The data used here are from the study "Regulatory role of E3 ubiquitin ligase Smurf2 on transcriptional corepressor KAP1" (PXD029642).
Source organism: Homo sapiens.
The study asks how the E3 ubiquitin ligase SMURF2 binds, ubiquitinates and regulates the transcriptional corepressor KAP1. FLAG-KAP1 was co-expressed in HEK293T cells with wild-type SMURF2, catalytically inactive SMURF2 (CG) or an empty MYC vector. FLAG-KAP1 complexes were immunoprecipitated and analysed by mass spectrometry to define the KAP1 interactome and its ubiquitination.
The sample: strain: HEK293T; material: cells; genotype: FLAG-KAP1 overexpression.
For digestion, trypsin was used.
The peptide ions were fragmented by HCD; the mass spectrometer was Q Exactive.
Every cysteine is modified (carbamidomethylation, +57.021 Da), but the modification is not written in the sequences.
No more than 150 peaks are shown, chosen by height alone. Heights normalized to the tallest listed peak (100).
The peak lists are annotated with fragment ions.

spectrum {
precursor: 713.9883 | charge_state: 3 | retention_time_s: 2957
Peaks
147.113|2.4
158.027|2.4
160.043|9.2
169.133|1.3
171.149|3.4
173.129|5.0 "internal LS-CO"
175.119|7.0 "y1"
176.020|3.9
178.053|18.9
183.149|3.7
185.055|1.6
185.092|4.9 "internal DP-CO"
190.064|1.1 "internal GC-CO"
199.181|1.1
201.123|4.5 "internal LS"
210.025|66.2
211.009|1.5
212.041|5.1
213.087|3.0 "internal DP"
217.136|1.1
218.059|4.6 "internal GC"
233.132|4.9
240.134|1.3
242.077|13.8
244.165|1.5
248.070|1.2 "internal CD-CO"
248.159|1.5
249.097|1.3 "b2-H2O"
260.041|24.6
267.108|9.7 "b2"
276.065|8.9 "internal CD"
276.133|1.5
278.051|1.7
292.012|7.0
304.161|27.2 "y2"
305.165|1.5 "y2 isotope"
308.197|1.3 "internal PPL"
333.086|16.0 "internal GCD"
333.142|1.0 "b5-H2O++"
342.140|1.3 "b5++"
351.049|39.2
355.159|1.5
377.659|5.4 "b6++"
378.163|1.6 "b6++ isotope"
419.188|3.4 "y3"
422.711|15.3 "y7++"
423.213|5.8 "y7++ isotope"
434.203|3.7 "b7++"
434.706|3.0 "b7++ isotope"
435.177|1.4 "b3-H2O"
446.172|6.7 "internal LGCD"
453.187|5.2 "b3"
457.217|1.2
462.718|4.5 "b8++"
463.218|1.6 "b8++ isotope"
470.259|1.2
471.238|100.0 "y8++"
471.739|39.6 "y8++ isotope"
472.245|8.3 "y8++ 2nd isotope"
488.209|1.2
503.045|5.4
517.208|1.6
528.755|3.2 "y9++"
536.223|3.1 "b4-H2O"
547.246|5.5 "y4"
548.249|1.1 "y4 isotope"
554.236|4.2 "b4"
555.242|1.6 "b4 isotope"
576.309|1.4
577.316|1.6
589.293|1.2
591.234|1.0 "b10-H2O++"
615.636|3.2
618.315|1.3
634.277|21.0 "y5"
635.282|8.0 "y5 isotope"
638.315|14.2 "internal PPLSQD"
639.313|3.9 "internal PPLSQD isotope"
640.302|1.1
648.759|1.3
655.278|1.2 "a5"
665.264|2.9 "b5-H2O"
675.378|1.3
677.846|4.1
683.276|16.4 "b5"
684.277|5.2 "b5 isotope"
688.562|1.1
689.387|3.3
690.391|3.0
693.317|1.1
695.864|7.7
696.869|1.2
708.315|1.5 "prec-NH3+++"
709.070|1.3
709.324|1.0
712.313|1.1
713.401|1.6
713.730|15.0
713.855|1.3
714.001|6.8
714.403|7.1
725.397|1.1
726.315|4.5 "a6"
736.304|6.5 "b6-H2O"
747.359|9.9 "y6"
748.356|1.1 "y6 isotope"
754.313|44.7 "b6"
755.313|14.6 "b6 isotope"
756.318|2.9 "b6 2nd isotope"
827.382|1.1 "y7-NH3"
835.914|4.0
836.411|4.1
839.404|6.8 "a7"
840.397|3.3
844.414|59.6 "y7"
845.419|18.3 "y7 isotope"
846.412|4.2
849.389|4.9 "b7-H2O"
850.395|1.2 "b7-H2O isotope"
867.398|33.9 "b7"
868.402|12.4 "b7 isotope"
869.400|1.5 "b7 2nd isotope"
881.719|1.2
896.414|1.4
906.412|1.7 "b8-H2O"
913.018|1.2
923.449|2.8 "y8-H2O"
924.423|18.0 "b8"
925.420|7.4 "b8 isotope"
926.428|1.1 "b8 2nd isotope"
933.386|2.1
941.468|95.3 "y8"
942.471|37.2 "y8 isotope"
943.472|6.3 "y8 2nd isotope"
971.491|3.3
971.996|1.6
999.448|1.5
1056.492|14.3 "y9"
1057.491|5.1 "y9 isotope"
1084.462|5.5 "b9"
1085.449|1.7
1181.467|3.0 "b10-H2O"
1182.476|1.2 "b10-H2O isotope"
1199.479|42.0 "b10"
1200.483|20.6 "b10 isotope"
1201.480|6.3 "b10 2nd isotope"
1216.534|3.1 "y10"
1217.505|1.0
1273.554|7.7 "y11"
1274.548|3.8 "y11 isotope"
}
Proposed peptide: HEWTEALGCDPPLSQDER 0.99
Chemical formula: C90H134N26O33S
Monoisotopic mass: 2138.9327 Da
Error: +4.8 ppm
Cleavages seen: 16 of 17
Taxon: Homo sapiens
Neutral mass: 2138.943 Da
Order not shown by the fragments: H1-E2